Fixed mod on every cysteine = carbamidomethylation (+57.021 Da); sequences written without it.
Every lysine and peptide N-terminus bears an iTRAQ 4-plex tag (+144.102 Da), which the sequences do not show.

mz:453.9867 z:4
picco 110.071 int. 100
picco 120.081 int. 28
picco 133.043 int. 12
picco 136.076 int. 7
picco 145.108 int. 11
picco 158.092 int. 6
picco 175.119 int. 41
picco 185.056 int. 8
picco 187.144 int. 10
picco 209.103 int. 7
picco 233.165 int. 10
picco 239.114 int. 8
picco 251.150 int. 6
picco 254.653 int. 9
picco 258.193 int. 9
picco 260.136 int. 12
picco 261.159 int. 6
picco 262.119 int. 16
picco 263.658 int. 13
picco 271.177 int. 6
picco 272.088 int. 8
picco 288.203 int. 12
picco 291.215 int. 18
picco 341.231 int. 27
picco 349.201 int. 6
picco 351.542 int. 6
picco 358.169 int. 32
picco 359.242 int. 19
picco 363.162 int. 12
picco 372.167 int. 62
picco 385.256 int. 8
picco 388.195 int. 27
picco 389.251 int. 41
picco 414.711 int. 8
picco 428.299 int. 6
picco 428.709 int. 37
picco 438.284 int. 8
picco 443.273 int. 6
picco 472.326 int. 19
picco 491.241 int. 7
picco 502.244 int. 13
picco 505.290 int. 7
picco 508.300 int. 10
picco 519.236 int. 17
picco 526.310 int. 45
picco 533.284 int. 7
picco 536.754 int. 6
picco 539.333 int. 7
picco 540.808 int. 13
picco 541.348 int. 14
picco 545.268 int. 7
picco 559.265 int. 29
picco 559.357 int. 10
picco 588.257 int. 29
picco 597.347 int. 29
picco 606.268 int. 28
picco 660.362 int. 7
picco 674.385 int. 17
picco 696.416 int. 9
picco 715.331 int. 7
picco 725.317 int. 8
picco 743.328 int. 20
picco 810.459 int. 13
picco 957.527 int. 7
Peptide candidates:
* DQMSHLFNVAHTLR, 99%
PTMs: only the fixed ones | Formula: C76[13C]3H125N24[15N]O22S | Precursor mass error: -2.5 ppm | Explained intensity: 70% | Bond coverage: 13 of 13 | Protein: Multifunctional protein CAD (Cad, B2RQC6) | Location: 1935-1948 | Species: Mus musculus | Order not fixed by the main ion series: none
Ion assignments: {"110.071": "imm. H", "120.081": "imm. F", "145.108": "intact tag", "158.092": "y1-NH3", "175.119": "y1", "209.103": "internal AH", "233.165": "internal LF-CO", "239.114": "internal HT", "251.150": "internal HL", "254.653": "y4-H2O++", "260.136": "b1", "261.159": "internal LF", "262.119": "internal FN", "263.658": "y4++", "271.177": "y2-NH3", "288.203": "y2", "363.162": "b5-H2O++", "372.167": "b5++", "388.195": "b2", "389.251": "y3", "428.709": "b6++", "491.241": "a3", "502.244": "b7++", "508.300": "y4-H2O", "519.236": "b3", "526.310": "y4", "559.265": "b8++", "588.257": "b4-H2O", "597.347": "y5", "606.268": "b4", "696.416": "y6", "715.331": "a5", "725.317": "b5-H2O", "743.328": "b5", "810.459": "y7", "957.527": "y8"}

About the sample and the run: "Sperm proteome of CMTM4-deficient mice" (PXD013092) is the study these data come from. Source organism: Mus musculus. Sample conditions: material: sperm; itraq mix: Cmtm4 knockout and wild type. Protein digestion was performed with trypsin. MS instrument: Q Exactive.